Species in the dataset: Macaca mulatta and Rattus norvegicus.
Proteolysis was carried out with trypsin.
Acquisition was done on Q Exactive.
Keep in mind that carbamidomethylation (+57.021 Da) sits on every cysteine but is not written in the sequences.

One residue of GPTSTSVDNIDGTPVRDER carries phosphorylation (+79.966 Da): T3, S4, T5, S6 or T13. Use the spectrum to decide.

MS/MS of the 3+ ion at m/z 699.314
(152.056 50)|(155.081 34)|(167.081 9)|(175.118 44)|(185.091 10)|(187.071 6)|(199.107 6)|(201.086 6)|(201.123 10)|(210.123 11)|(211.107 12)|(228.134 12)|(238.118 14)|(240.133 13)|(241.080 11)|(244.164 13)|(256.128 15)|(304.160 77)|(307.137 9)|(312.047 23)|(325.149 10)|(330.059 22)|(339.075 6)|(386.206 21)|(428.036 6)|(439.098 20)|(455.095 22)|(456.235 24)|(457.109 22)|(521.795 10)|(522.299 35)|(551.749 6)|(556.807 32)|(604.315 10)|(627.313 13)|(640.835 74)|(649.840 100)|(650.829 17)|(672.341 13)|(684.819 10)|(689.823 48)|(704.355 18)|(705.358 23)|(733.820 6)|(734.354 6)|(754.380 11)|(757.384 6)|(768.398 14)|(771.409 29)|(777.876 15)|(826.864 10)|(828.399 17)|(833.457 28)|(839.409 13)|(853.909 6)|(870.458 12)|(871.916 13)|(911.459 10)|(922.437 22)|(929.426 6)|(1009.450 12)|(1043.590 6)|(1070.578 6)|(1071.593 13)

The peptide is GPTSTSVDNIDGT(+79.97)PVRDER; the site is T13. The fragment evidence, y12++ at 733.820 and y8 at 1009.450, agrees with T13 but not with S6. When tested against y12++ at 733.820, y14++ at 826.864 and y8 at 1009.450, the placement at T13 holds and the placement at T5 does not. On the basis of y12++ at 733.820, y14++ at 826.864 and y8 at 1009.450, the site that fits is T13, not S4.

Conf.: almost certain, 99%
Fragment matches:
| m/z | ion |
|---|---|
| 175.118 | y1 |
| 304.160 | y2 |
| 771.409 | y6 |
| 386.206 | y6++ |
| 1009.450 | y8 |
| 733.820 | y12++ |
| 826.864 | y14++ |
| 155.081 | b2 |
| 256.128 | b3 |
| 754.380 | y6-NH3 |
| 911.459 | y8-H3PO4 |
| 456.235 | y8-H3PO4++ |
| 627.313 | y11-H3PO4++ |
| 734.354 | y13-H3PO4++ |
| 777.876 | y14-H3PO4++ |
| 828.399 | y15-H3PO4++ |
| 871.916 | y16-H3PO4++ |
| 922.437 | y17-H3PO4++ |
| 238.118 | b3-H2O |
| 325.149 | b4-H2O |
| 228.134 | a3 |